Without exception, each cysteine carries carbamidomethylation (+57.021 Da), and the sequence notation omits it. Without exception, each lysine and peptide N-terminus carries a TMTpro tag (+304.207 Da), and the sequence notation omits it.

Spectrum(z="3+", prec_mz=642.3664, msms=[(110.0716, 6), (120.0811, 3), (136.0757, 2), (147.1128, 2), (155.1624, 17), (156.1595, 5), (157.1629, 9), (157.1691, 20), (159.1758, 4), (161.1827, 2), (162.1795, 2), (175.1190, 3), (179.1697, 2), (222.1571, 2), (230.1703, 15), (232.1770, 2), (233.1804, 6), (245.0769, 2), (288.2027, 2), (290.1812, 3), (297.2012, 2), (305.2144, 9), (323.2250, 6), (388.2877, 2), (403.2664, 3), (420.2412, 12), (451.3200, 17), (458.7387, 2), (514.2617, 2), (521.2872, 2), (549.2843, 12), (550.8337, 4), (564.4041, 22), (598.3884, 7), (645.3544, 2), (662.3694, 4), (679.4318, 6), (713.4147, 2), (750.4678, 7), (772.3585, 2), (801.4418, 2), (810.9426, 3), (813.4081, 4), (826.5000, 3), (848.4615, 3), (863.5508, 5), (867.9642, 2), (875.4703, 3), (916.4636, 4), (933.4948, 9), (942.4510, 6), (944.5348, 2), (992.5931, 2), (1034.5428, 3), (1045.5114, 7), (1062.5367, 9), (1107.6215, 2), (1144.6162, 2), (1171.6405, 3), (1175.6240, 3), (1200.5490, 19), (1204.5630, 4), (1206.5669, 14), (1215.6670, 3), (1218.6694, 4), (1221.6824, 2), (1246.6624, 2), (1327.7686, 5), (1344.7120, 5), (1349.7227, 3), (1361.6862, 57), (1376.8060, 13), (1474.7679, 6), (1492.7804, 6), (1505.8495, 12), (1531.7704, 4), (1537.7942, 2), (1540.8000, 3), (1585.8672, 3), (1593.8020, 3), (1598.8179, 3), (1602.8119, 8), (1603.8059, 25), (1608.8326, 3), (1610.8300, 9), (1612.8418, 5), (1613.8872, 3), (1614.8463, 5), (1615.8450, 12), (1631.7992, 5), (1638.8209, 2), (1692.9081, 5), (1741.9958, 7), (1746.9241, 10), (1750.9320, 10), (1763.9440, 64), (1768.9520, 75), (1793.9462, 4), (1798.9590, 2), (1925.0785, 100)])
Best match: DELRDELADLK, very high
Modifications: only the fixed ones | Precursor error: +0.6 ppm | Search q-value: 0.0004 | Source protein: Leucine-rich repeat flightless-interacting protein 2 (LRRFIP2, A0A9F5ICL1) | Position in protein: 501-511
Fragment ions:
305.2144 whole tag
420.2412 b(1)
451.3200 y(1)
458.7387 b(5)-NH3^2
514.2617 int ELRD
521.2872 a(2)
549.2843 b(2)
564.4041 y(2)
662.3694 b(3)
679.4318 y(3)
750.4678 y(4)
801.4418 b(4)-NH3
863.5508 y(5)
916.4636 b(5)-NH3
933.4948 b(5)
992.5931 y(6)
1034.5428 a(6)
1045.5114 b(6)-NH3
1062.5367 b(6)
1107.6215 y(7)
1175.6240 b(7)
1218.6694 a(8)
1246.6624 b(8)
1361.6862 b(9)
1376.8060 y(9)
1474.7679 b(10)
1505.8495 y(10)
1925.0785 parent

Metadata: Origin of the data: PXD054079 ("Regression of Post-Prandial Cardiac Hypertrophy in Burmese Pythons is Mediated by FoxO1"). This sample is of Python bivittatus origin. Recorded for this sample: material: heart ventricle tissue; mixed: pooled feeding timepoints (TMT multiplex). Protease used: trypsin. Spectrometer: Q Exactive HF-X. Multiply charged fragments may be listed at their singly charged m/z, since the data were charge-deconvoluted.